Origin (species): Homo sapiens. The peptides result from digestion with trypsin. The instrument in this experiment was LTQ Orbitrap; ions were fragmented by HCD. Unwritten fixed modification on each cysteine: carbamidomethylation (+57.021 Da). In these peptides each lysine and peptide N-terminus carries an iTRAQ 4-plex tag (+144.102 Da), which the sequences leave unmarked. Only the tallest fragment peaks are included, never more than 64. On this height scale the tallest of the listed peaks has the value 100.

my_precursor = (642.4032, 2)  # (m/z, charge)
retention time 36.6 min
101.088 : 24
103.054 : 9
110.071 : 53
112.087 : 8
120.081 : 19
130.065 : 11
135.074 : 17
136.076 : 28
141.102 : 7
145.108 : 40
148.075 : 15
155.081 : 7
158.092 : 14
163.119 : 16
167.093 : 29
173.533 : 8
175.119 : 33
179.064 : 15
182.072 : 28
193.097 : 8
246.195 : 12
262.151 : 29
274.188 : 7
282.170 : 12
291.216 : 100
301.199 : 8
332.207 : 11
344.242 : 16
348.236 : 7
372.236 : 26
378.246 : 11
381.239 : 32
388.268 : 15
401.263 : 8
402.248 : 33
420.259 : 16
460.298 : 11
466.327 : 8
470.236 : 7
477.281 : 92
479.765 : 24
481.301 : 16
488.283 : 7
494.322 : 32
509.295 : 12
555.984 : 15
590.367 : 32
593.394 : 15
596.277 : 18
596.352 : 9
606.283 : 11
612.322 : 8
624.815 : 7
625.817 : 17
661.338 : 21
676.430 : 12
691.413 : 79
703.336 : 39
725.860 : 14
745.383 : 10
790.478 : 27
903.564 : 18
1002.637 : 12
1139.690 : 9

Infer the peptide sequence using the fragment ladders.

With a charge of 2+, the precursor at m/z 642.4032 amounts to 1282.792 Da as a neutral molecule.

y series read C-terminus first; origin at water plus a proton (19.018):
y1 291.216: +272.198 = K(+144.10)
y2 420.259: +129.043 = E
y3 477.281: +57.022 = G
y4 590.367: +113.086 = L/I
y5 691.413: +101.046 = T
y6 790.478: +99.065 = V
y7 903.564: +113.086 = L/I
y8 1002.637: +99.073 = V
Delta mass, final y ion to intact peptide (MH+): 281.16 = H with the terminal +144.10

Take a proton (1.007) as the start and read the b series from the N-terminus:
b1 282.170: +281.163 = H with the terminal +144.10
b2 381.239: +99.069 = V
b3 494.322: +113.083 = L/I
b4 593.394: +99.072 = V

Spectrum assigned to HVLVTLGEK (calc. 1282.785 Da). The masses do not tell L from I, so that choice is not read from the ladders.

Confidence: 90%
Labelled peaks: y1 291.216 | y3 477.281 | y5 691.413 | imm. H 110.071 | whole tag 145.108 | y2-H2O 402.248 | y4 590.367 | b2 381.239 | b3 494.322 | y6 790.478 | y7 903.564 | y2 420.259 | b4 593.394 | b1 282.170 | b5-H2O 676.430 | y8 1002.637 | a3 466.327 | y1-NH3 274.188